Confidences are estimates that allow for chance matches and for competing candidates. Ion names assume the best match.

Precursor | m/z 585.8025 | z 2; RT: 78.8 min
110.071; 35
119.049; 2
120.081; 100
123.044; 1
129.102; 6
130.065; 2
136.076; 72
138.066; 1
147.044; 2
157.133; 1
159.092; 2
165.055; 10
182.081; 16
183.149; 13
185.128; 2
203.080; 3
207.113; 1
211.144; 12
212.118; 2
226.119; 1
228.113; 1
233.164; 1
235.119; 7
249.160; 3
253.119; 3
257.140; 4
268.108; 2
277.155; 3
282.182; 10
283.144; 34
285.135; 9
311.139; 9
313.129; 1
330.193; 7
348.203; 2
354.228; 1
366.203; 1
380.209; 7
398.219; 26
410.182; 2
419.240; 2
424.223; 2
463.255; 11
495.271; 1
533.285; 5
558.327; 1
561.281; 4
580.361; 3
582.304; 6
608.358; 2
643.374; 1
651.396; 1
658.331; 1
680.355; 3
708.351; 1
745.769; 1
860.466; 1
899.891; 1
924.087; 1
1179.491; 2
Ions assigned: {"y(1) +Y": 182.081, "y(2) +A": 253.119, "y(3) +L": 366.203, "y(4) +P": 463.255, "y(7) +LFH": 860.466, "b(2) +FY": 311.139, "b(3) +L": 424.223, "b(5) +FH": 708.351, "b(8)^2 +PLA": 495.271, "a(2)": 283.144, "a(5)": 680.355, "int LA-CO": 157.133, "int PL-CO": 183.149, "int LA": 185.128, "int PL": 211.144, "int HP": 235.119, "int YL-CO": 249.160, "int FH-CO": 257.140, "int YL": 277.155, "int PLA": 282.182, "int FH": 285.135, "int HPL": 348.203, "int LFH": 398.219, "int HPLA": 419.240, "int YLFH": 561.281, "immonium H": 110.071, "immonium F": 120.081, "immonium Y": 136.076}
ID: FYLFHPLAY [0.99]
Modifications: none
Monoisotopic mass: 1169.5910 Da
Explained intensity: 82%
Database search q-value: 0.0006
From protein: Protein O-mannosyl-transferase 2 (POMT2, Q9UKY4)
Position in protein: 717-725
Protein's organism: Homo sapiens
Neutral mass: 1169.590 Da
Stretches of unproven order: F1-Y2, F4-H5

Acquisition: The sample was prepared from Homo sapiens. Sample details: material: lung tumor tissue; clinical group: non-small cell lung carcinoma; extract: MHC class I immunoprecipitation (W6/32), eluted peptides. Digestion protocol: none (no protease). Measurements were performed with orbitrap as the instrument.